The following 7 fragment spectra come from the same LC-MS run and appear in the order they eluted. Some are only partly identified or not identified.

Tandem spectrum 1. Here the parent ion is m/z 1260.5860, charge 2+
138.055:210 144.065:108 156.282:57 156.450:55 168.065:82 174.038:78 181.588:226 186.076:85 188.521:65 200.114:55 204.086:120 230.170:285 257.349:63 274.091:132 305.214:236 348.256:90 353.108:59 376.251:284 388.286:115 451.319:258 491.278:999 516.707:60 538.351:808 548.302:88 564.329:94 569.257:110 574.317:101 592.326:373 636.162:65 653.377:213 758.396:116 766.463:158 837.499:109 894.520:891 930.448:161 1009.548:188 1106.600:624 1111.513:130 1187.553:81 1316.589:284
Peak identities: 451.319 = y(1) +K(+304.21); 538.351 = y(2) +S; 653.377 = y(3) +D; 766.463 = y(4) +L; 837.499 = y(5) +A; 894.520 = y(6) +G; 1009.548 = y(7) +N(+0.98); 1106.600 = y(8) +P; 376.251 = b(1) +(+304.21)-A; 491.278 = b(2) +D; 592.326 = b(3) +T; 574.317 = b(3)-H2O; 758.396 = b(5)-H3PO4; 930.448 = b(7)-H3PO4; 1187.553 = b(9)-H3PO4; 1316.589 = b(10)-H3PO4; 348.256 = a(1); 564.329 = a(3); 569.257 = internal PN(+0.98)GALD; 305.214 = cleaved tag
Peptide: (+304.21)-ADTPS(+79.97)GDEQEPN(+0.98)GALDSK(+304.21)
Confidence: highly likely
Competing matches: nothing close
Order taken from the database: P4-E10

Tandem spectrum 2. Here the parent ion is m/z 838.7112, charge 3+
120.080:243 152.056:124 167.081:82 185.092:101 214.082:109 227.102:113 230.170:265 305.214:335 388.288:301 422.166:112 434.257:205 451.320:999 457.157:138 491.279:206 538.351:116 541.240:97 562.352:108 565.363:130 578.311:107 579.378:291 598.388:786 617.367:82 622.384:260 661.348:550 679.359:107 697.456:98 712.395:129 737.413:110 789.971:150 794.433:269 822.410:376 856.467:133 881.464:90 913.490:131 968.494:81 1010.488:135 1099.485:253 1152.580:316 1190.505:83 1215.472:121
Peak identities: 451.320 = y(1) +K(+304.21); 565.363 = y(2) +N; 622.384 = y(3) +G; 737.413 = y(4) +N(+0.98); 794.433 = y(5) +G; 881.464 = y(6) +S; 968.494 = y(7) +S; 434.257 = b(1) +(+304.21)-E; 491.279 = b(2) +G; 578.311 = b(3) +S; 679.359 = b(4) +T; 661.348 = b(4)-H2O; 457.157 = internal PEDD; 120.080 = Imm-F; 305.214 = cleaved tag
Peptide: (+304.21)-EGSTPEDDFPS(+79.97)SSGN(+0.98)GNK(+304.21)
Confidence: more likely than not
Competing matches: nothing close

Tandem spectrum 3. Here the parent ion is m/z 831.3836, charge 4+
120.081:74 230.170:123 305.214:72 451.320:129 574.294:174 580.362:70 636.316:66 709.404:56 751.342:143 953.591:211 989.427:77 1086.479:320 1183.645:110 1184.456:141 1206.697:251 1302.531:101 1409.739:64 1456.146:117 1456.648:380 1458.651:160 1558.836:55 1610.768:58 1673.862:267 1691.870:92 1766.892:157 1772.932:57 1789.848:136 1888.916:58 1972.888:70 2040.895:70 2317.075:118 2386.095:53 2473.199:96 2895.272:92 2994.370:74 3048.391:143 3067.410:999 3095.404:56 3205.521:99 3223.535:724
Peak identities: 574.294 = y(5); 1184.456 = y(11); 953.591 = b(3) +(+304.21)-SK(+304.21)E; 1789.848 = b(11); 1888.916 = b(12) +V; 989.427 = y(10)-H3PO4; 1086.479 = y(11)-H3PO4; 1206.697 = b(6)-H3PO4; 1691.870 = b(11)-H3PO4; 3048.391 = b(24)-H3PO4; 120.081 = Imm-F; 305.214 = cleaved tag
Peptide: (+304.21)-SK(+304.21)EPSS(+79.97)PGTDDVFTPGSSDS(+79.97)PSSQR isolated at M+2
Confidence: about even
Competing matches: (+304.21)-SK(+304.21)EPS(+79.97)SPGTDDVFTPGSSDS(+79.97)PSSQR isolated at M+2 - less likely; (+304.21)-SK(+304.21)EPSS(+79.97)PGTDDVFTPGS(+79.97)SDSPSSQR isolated at M+2 - less likely; (+304.21)-SK(+304.21)EPSS(+79.97)PGTDDVFTPGSS(+79.97)DSPSSQR isolated at M+2 - less likely

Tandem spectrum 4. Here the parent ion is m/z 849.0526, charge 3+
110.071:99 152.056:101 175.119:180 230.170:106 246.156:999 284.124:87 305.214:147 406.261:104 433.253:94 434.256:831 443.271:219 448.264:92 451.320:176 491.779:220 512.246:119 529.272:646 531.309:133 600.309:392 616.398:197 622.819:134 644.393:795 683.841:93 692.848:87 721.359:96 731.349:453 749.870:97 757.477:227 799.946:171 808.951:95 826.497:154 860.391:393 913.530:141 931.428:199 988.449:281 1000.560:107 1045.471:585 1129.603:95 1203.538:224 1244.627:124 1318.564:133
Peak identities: 175.119 = y(1) +R; 246.156 = y(2) +A; 529.272 = y(5) +PAD; 600.309 = y(6) +A; 731.349 = y(7) +M; 860.391 = y(8) +E; 931.428 = y(9) +A; 988.449 = y(10) +G; 1045.471 = y(11) +G; 1203.538 = y(13) +GT; 1318.564 = y(14) +N(+0.98); 434.256 = b(1) +(+304.21)-E; 531.309 = b(2) +P; 644.393 = b(3) +L; 757.477 = b(4) +L; 512.246 = y(5)-NH3; 826.497 = b(5)-H3PO4; 913.530 = b(6)-H3PO4; 1000.560 = b(7)-H3PO4; 1129.603 = b(8)-H3PO4; 1244.627 = b(9)-H3PO4; 406.261 = a(1); 616.398 = a(3); 284.124 = internal PAD; 305.214 = cleaved tag
Peptide: (+304.21)-EPLLS(+79.97)SSEN(+0.98)GTGGAEMAPADAR
Confidence: highly likely
Competing matches: nothing close
Order taken from the database: S5-E8, G10-T11, P18-D20

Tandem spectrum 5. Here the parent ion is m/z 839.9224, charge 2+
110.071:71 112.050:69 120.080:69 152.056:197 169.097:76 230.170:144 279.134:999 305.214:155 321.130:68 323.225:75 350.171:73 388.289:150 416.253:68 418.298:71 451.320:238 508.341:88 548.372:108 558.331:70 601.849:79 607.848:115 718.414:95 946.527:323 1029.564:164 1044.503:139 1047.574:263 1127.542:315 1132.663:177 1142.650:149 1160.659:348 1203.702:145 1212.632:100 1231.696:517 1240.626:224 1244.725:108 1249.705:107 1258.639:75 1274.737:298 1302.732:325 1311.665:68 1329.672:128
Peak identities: 279.134 = y(2) +PY; 350.171 = y(3) +A; 1044.503 = b(6); 1258.639 = b(8) +TL; 1329.672 = b(9) +A; 718.414 = b(4)-H3PO4; 946.527 = b(6)-H3PO4; 1047.574 = b(7)-H3PO4; 1127.542 = b(7)-H2O; 1160.659 = b(8)-H3PO4; 1240.626 = b(8)-H2O; 1231.696 = b(9)-H3PO4; 1311.665 = b(9)-H2O; 1302.732 = b(10)-H3PO4; 169.097 = internal AP; 305.214 = cleaved tag
Peptide: (+304.21)-RTSS(+79.97)LDTLAAPY
Confidence: about even
Competing matches: (+304.21)-RTS(+79.97)SLDTLAAPY - less likely; (+304.21)-RT(+79.97)SSLDTLAAPY - less likely

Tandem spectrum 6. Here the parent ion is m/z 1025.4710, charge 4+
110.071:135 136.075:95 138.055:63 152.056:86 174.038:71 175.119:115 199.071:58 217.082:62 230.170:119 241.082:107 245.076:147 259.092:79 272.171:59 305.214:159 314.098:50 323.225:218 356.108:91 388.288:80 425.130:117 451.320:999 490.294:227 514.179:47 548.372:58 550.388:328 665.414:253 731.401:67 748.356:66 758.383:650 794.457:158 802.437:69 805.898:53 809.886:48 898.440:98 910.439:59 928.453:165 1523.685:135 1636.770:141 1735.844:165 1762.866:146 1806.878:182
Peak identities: 175.119 = y(1) +R; 758.383 = y(6); 490.294 = b(2) +(+304.21)-GQ; 731.401 = b(5) +PGS; 802.437 = b(6) +A; 928.453 = y(8)-H3PO4; 136.075 = Imm-Y; 305.214 = cleaved tag
Peptide: (+304.21)-GQPGSAYDGTGQPSAAYLSM(+15.99)SQGAVANANST(+79.97)PPPYER isolated at M+1
Confidence: less likely
Competing matches: (+304.21)-GQPGSAYDGTGQPSAAYLSM(+15.99)SQGAVANANS(+79.97)TPPPYER isolated at M+1 - less likely; (+304.21)-GQPGSAY(+79.97)DGTGQPSAAYLSM(+15.99)SQGAVANANSTPPPYER isolated at M+1 - less likely

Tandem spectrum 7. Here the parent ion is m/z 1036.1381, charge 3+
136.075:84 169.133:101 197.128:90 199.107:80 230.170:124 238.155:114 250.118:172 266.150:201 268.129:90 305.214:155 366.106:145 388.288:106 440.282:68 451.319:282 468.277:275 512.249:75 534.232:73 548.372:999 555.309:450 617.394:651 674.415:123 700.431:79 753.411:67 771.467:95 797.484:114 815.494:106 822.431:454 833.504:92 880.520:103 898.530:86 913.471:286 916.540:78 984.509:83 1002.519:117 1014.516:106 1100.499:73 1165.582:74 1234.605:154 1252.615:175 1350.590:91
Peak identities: 451.319 = y(1) +K(+304.21); 548.372 = y(2) +P; 913.471 = y(5) +PT(+79.97)S; 1014.516 = y(6) +T; 468.277 = b(1) +(+304.21)-Y; 555.309 = b(2) +S; 753.411 = b(4) +PT; 617.394 = y(3)-H2O; 815.494 = y(5)-H3PO4; 916.540 = y(6)-H3PO4; 822.431 = b(5)-H3PO4; 1100.499 = b(7)-H3PO4; 1350.590 = b(9)-H3PO4; 440.282 = a(1); 169.133 = internal PV-CO; 197.128 = internal PV; 199.107 = internal PT; 366.106 = internal PTS(+79.97); 136.075 = Imm-Y; 305.214 = cleaved tag
Peptide: (+304.21)-YSPTS(+79.97)PT(+79.97)YSPTSPVYTPT(+79.97)SPK(+304.21)
Confidence: more likely than not
Competing matches: (+304.21)-YSPTS(+79.97)PTYSPT(+79.97)SPVYTPT(+79.97)SPK(+304.21) - less likely; (+304.21)-YSPTSPT(+79.97)YSPT(+79.97)SPVYTPTS(+79.97)PK(+304.21) - less likely

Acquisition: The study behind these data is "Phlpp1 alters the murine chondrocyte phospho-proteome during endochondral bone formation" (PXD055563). The sample derives from Mus musculus. The study asks whether the phosphatases Phlpp1 and Phlpp2 regulate endochondral ossification and how their loss changes chondrocyte signaling. Chondrocytes from wild type, Phlpp1-/-, Phlpp2-/- and Phlpp1/2 double knockout mice were profiled by TMTpro-multiplexed total and phospho-proteomics, alongside transcriptomics. The sample was digested using trypsin. MS/MS acquired on Orbitrap Fusion Lumos.